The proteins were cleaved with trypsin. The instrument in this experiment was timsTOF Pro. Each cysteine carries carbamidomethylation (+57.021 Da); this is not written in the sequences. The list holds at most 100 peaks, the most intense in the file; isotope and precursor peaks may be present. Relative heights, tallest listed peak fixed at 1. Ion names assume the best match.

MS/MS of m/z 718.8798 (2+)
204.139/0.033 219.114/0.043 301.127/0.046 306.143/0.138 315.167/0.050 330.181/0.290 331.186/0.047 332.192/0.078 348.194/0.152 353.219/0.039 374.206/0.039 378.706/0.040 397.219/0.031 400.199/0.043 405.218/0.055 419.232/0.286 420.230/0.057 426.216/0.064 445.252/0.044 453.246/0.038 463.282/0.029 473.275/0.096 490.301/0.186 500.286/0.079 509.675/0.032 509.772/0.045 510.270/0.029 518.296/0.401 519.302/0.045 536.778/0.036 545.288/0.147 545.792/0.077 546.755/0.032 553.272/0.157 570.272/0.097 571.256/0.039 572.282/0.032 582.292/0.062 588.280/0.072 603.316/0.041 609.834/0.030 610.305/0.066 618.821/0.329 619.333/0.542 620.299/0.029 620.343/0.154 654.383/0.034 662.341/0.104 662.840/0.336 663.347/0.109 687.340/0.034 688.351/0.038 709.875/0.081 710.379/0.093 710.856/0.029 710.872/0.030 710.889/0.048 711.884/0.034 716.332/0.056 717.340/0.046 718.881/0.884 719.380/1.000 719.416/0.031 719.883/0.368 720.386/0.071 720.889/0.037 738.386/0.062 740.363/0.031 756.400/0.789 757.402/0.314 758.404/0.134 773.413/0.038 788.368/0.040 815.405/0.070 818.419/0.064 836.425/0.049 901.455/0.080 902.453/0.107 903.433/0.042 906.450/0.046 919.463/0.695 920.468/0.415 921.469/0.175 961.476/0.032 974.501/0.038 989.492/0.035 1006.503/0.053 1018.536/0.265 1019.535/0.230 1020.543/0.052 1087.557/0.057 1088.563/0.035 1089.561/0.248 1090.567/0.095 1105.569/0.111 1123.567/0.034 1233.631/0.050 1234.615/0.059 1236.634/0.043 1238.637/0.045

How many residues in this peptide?
13 residues in total.

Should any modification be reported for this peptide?
No.

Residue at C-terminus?
Lysine (K).

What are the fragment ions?
219.114 internal FA | 301.127 internal YH | 306.143 internal SFA | 315.167 y3-17 | 330.181 b3-18 | 331.186 b3-18 iso1 | 332.192 y3 | 348.194 b3 | 378.706 y7^2 | 400.199 internal VYH | 419.232 b4 | 490.301 a5 | 500.286 b5-18 | 509.772 y9^2 | 510.270 y9^2 iso1 | 518.296 b5 | 519.302 b5 iso1 | 536.778 y10-17^2 | 545.288 y10^2 | 545.792 y10^2 iso1 | 610.305 y11-17^2 | 618.821 y11^2 | 619.333 y6 | 662.341 y12^2 | 709.875 parent-18^2 | 710.379 parent-17^2 | 718.881 parent^2 | 719.380 parent^2 iso1 | 719.883 parent^2 iso2 | 720.386 parent^2 iso3 | 738.386 y7-18 | 756.400 y7 | 757.402 y7 iso1 | 758.404 y7 iso2 | 818.419 b7 | 901.455 b8-18 | 902.453 y8-17 | 919.463 b8 | 920.468 b8 iso1 | 921.469 b8 iso2 | 1006.503 b9 | 1018.536 y9 | 1019.535 y9 iso1 | 1020.543 y9 iso2 | 1087.557 b10-18 | 1088.563 b10-18 iso1 | 1089.561 y10 | 1090.567 y10 iso1 | 1105.569 b10 | 1233.631 b11 | 1236.634 y11

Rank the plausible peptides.
#1 LSFAVYHTSVQGK (99%)

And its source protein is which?
Uncharacterized protein (EDS130_LOCUS663, A0A814A9H4, Adineta ricciae), residues 213 to 225; it is shared, with other genes numbering 1.

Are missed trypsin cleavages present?
No, none.

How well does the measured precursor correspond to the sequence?
The theoretical value, m/z 718.8803, yields a relative error of -0.6 ppm.